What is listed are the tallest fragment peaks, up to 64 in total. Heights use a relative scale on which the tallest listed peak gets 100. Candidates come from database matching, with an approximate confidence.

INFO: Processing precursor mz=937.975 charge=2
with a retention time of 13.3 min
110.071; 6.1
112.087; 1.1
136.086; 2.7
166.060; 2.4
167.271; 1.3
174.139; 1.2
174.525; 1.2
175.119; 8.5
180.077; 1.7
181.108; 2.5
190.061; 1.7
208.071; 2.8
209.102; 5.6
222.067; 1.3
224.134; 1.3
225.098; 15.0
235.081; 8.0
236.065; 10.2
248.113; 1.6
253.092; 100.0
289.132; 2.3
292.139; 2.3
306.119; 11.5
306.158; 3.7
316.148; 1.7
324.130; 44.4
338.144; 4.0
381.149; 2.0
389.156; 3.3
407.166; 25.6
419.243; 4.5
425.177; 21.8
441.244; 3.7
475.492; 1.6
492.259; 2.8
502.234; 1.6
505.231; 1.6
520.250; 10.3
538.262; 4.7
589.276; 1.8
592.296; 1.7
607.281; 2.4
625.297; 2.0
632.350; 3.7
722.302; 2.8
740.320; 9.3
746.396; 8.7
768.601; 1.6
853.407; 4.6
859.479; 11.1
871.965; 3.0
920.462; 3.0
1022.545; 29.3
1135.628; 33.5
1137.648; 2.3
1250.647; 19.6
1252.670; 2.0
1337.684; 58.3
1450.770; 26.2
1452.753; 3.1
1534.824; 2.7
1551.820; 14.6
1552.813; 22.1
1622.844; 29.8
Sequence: DHATLSDIYLNNVIMR (99%)
Modified residues: none
Bond coverage: 13 of 15
Precursor neutral mass: 1873.935 Da
Residues whose order the peaks leave open: D1-H2, N12-V13
Fragment assignments: {"b2": 253.092, "y11": 1337.684, "b3": 324.130, "y9": 1135.628, "y14": 1622.844, "y8": 1022.545, "y12": 1450.770, "b4-H2O": 407.166, "y13 13C": 1552.813, "b4": 425.177, "y10": 1250.647, "a2": 225.098, "y13": 1551.820, "b3-H2O": 306.119, "y7": 859.479, "b5-H2O": 520.250, "b7": 740.320, "y6": 746.396, "y1": 175.119, "b2-H2O": 235.081, "imm H": 110.071, "internal-HA": 209.102, "b5": 538.262, "b8": 853.407, "y3": 419.243, "y2": 306.158, "y5": 632.350, "internal-LNNV": 441.244, "b7-H2O": 722.302, "internal-HA-CO": 181.108, "b6-H2O": 607.281, "y2-NH3": 289.132, "b6": 625.297, "internal-LSD": 316.148, "imm R-NH3": 112.087}

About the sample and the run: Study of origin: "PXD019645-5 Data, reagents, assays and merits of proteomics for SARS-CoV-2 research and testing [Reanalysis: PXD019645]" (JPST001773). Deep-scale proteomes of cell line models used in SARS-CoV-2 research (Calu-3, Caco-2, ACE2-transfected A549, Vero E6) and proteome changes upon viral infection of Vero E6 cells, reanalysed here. Digestion protease: trypsin. Instrument = Orbitrap Fusion Lumos.